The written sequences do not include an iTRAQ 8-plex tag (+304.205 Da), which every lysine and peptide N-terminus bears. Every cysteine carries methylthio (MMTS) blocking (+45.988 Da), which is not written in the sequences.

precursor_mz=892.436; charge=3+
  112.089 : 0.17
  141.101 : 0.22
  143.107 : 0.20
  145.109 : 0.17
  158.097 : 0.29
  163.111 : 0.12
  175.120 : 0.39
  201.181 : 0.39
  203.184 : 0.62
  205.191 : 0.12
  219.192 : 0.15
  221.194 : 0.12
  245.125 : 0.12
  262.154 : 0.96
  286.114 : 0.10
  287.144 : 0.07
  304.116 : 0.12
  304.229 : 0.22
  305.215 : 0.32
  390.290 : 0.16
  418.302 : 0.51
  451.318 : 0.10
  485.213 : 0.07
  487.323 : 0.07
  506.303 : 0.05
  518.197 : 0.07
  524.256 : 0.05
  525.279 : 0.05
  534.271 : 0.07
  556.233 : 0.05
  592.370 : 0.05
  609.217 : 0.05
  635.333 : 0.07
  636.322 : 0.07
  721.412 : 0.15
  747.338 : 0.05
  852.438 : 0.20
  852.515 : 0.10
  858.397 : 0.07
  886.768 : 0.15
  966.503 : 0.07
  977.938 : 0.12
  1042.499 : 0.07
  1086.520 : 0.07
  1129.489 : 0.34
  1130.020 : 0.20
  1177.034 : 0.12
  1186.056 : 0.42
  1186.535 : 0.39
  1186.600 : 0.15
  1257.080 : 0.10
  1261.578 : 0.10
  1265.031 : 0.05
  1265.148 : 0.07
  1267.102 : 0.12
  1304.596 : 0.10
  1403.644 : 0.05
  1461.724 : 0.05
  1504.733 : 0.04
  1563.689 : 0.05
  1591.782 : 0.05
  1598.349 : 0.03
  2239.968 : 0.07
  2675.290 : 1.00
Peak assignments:
112.089 → imm. R-NH3
158.097 → y1-NH3
175.120 → y1
245.125 → y2-NH3
262.154 → y2
304.116 → int. SSE
305.215 → intact tag
418.302 → b1
487.323 → b2-H2O
592.370 → b3
635.333 → y5
721.412 → b4
747.338 → y6-NH3
852.438 → b5
886.768 → prec-NH3³⁺
966.503 → b6
977.938 → y17²⁺
1042.499 → y18²⁺
1129.489 → y20²⁺
1304.596 → y11-NH3
1403.644 → y12-NH3
1504.733 → y13-NH3
1591.782 → y14-NH3
2239.968 → y20-H2O
Proposed sequence: LSSEMNTSTVNSAREELMESR (good)
Intensity explained: 42%; Bond coverage: 8 of 20; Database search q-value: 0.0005; From protein: Lamin-B1 (LMNB1, P20700); Observed mass: 2674.286 Da; Order not fixed by the main ion series: T7-E16, L17-E19

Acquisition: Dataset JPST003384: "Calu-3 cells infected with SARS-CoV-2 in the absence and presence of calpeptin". Taxon: Homo sapiens. Recorded for this sample: strain: Calu-3; material: cells. The digestion used trypsin. Acquisition was done on TripleTOF 5600.